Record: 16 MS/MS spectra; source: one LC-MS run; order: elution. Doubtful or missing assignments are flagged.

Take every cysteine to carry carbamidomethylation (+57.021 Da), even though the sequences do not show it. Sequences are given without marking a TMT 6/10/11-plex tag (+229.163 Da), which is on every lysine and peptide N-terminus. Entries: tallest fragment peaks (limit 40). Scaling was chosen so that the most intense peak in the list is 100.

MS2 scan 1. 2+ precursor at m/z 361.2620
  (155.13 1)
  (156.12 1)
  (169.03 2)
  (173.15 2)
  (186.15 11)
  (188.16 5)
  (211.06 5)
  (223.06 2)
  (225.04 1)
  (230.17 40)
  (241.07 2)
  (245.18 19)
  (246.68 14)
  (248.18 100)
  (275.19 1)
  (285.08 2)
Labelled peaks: no ion series assigned
Putative peptide: unidentified

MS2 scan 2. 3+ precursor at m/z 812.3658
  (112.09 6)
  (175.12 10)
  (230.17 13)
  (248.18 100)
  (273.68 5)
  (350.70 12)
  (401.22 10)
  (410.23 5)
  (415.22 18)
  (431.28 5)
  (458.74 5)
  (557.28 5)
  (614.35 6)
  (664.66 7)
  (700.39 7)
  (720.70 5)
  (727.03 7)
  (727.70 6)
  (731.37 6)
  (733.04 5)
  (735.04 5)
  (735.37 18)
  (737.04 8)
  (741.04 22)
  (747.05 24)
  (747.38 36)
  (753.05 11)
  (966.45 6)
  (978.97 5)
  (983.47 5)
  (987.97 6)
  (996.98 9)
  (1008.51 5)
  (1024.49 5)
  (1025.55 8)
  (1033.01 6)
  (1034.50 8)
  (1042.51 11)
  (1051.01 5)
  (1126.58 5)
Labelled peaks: no ion series assigned
Putative peptide: unassigned

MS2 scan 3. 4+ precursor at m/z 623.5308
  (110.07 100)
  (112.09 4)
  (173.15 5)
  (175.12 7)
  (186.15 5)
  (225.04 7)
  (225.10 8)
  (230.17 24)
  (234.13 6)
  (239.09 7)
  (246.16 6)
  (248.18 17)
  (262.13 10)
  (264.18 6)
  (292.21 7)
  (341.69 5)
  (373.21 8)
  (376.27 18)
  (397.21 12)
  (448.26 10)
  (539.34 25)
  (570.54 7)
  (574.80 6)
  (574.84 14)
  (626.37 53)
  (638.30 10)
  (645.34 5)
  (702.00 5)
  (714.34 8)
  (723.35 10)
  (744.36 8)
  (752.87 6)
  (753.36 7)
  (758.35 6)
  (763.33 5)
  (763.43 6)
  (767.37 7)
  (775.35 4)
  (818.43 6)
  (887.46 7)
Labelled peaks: no ion series assigned
Putative peptide: no reliable match

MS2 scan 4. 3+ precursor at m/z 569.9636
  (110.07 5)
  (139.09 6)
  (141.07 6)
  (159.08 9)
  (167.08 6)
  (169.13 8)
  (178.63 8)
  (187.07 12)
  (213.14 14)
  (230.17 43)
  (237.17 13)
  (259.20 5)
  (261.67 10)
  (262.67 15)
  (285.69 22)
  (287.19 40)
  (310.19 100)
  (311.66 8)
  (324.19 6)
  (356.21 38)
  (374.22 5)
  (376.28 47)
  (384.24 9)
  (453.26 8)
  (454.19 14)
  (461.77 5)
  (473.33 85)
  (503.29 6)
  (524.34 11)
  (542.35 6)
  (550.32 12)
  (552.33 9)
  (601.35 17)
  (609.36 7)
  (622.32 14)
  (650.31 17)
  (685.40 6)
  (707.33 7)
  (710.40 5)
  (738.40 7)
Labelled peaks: no ion series assigned
Putative peptide: none found

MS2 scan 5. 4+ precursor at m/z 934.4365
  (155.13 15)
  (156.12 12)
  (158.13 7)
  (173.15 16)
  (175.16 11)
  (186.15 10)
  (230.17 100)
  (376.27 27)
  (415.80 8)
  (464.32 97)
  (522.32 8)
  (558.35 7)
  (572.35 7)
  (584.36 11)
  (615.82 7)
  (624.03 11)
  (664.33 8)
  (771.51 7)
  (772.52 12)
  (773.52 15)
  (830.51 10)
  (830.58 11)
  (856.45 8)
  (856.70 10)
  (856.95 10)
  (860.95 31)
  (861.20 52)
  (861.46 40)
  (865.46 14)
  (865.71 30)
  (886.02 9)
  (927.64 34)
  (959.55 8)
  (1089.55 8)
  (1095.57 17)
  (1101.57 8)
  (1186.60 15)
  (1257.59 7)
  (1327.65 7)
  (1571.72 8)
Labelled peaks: no ion series assigned
Putative peptide: no reliable match

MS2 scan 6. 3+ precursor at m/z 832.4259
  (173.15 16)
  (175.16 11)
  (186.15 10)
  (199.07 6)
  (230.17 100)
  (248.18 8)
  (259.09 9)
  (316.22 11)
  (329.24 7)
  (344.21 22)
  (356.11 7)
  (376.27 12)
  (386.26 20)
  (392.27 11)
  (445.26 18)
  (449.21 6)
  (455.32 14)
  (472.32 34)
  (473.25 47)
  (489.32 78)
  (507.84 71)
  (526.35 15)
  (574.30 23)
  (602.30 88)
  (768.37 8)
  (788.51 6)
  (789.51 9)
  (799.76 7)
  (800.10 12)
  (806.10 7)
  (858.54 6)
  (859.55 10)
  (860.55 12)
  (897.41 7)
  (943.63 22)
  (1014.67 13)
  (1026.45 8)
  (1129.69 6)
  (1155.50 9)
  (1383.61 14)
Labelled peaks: no ion series assigned
Putative peptide: unidentified

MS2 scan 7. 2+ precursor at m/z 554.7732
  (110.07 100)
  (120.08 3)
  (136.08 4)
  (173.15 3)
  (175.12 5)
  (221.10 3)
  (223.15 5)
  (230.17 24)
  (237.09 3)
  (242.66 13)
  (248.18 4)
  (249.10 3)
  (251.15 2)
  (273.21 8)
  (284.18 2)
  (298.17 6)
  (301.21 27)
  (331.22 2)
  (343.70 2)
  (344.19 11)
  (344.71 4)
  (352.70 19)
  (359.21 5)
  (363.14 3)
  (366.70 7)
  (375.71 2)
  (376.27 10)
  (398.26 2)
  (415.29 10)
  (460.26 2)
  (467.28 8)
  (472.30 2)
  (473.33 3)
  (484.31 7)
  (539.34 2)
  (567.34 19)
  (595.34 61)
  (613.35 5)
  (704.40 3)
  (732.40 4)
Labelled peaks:
- b(4)-H3PO4, 595.34
- b(1), 301.21
- intact tag, 230.17
- b(3)-H3PO4, 467.28
- a(1), 273.21
- y(1), 175.12
- b(2), 398.26
Putative peptide: APS[+79.9663]QSGPR [25%] / APSQS[+79.9663]GPR [10%]

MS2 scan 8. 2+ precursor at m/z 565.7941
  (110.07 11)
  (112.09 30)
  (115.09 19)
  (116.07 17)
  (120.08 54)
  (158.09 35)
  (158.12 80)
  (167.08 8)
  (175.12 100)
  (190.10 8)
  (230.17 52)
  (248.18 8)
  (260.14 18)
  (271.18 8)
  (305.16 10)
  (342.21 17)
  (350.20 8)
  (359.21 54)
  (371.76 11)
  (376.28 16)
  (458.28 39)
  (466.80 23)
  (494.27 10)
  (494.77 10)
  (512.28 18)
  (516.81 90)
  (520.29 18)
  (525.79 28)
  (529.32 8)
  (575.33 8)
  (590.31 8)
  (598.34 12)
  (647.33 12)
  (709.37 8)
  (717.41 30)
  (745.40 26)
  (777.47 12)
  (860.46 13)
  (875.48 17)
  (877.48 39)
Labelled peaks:
- y(1), 175.12
- p-H3PO4++, 516.81
- imm F, 120.08
- intact tag, 230.17
- y(1)-NH3, 158.09
- imm R-NH3, 112.09
- b(5)-H3PO4, 745.40
- b(4)-H3PO4, 598.34
- y(2)-NH3, 271.18
- b(3), 529.32
Putative peptide: AVES[+79.9663]FLR [75%] / VEAAY[+79.9663]LR [5%]

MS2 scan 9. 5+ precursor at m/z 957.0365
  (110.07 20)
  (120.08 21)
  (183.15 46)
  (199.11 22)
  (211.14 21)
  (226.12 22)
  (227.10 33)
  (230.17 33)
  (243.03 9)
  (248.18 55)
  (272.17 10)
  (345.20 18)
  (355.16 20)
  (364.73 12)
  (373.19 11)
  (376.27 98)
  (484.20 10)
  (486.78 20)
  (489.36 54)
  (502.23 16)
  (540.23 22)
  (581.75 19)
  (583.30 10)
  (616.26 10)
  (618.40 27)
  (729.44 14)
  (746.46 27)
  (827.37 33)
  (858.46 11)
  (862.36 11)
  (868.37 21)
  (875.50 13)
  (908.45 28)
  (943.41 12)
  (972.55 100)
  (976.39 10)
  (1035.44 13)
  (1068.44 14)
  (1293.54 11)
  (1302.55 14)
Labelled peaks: no ion series assigned
Putative peptide: no peptide assigned

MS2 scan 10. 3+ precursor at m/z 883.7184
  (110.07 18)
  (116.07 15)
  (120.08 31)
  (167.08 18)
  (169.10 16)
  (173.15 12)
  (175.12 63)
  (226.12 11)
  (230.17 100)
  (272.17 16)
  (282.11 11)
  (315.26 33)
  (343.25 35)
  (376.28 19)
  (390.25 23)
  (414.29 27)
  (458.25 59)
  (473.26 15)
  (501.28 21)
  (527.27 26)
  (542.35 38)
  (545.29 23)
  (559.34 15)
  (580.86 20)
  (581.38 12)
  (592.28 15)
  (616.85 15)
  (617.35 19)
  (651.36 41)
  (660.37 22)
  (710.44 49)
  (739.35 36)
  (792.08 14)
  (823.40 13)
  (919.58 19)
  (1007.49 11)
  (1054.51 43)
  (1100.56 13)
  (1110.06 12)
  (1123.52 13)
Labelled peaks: no ion series assigned
Putative peptide: unassigned

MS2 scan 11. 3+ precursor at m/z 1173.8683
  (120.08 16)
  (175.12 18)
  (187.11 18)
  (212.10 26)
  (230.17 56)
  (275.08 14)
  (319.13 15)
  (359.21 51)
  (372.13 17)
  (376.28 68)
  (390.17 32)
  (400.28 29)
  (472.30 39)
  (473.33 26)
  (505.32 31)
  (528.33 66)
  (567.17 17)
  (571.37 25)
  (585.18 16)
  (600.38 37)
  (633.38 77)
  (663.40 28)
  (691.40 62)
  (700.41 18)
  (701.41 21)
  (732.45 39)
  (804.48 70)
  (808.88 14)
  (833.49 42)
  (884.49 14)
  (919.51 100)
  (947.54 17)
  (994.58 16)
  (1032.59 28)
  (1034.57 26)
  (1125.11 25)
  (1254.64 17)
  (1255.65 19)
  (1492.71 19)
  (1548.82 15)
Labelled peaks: no ion series assigned
Putative peptide: unknown

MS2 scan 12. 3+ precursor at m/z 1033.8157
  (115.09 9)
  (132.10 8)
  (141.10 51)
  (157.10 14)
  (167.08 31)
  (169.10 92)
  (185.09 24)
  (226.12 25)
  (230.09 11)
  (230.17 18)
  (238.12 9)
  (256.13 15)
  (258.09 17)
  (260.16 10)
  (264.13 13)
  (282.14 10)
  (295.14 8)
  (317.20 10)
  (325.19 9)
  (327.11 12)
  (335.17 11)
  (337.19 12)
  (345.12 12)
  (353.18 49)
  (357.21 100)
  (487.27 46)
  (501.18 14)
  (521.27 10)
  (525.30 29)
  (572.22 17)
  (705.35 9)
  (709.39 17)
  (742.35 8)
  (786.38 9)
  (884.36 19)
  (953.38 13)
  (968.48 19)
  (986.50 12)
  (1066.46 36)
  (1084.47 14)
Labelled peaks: no ion series assigned
Putative peptide: none found

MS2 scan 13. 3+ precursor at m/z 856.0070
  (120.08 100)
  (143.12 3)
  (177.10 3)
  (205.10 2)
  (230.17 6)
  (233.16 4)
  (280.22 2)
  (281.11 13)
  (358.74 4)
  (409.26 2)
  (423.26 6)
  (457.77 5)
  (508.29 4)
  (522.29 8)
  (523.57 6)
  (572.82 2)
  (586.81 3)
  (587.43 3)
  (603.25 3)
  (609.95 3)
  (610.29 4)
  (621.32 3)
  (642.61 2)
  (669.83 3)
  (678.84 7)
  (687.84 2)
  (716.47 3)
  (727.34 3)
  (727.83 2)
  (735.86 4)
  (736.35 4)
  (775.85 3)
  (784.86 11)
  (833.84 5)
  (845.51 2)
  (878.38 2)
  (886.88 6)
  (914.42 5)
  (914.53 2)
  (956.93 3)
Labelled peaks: no ion series assigned
Putative peptide: unidentified

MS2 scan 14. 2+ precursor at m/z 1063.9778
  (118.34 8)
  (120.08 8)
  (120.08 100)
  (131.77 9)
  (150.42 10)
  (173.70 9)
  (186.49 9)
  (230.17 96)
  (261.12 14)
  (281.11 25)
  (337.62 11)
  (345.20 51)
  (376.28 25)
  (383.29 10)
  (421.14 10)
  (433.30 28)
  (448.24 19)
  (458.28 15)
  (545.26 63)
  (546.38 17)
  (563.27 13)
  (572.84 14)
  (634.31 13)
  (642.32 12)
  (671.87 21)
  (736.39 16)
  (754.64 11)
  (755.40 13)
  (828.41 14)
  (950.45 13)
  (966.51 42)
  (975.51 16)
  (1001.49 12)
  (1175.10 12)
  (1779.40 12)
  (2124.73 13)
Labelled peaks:
- intact tag, 230.17
- b(3)-H3PO4, 545.26
- b(1), 345.20
- y(2), 433.30
- y(1), 376.28
- a(2), 448.24
- y(3), 546.38
- b(5)-H3PO4, 755.40
- b(4)-H3PO4, 642.32
Putative peptide: DMS[+79.9663]PLS[+79.9663]ETEMALGK [45%] / DMS[+79.9663]PLSET[+79.9663]EMALGK [45%] / DMSPLS[+79.9663]ET[+79.9663]EMALGK [5%]

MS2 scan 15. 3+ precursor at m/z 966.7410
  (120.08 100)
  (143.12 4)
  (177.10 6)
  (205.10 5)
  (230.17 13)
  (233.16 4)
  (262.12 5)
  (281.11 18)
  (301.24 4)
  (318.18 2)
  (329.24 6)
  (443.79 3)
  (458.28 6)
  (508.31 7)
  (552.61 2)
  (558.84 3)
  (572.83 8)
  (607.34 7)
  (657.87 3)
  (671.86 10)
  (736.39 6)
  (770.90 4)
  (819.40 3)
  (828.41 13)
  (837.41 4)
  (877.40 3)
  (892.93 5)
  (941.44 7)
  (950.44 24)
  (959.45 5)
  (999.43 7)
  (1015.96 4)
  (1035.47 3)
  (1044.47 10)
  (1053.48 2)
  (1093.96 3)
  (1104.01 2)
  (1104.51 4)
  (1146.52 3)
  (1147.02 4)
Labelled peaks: no ion series assigned
Putative peptide: none found

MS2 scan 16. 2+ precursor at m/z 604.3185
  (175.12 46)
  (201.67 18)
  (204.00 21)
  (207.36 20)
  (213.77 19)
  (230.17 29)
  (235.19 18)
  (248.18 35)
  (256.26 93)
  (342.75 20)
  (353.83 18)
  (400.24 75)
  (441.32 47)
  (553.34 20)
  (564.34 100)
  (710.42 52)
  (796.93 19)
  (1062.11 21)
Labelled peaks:
- y(3)-H3PO4, 400.24
- b(4), 710.42
- y(1), 175.12
- intact tag, 230.17
Putative peptide: VFPHRS[+79.9663]R [45%]

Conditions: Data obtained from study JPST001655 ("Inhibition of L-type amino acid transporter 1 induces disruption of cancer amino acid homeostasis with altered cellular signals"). The sample was obtained from Homo sapiens. Recorded for this sample: material: biliary tract cancer cells; strain: KKU-100; time: 15 min; extract: Fe(III)-IMAC phosphopeptide enrichment. The digest was prepared with trypsin. Mass spectrometer: Q Exactive.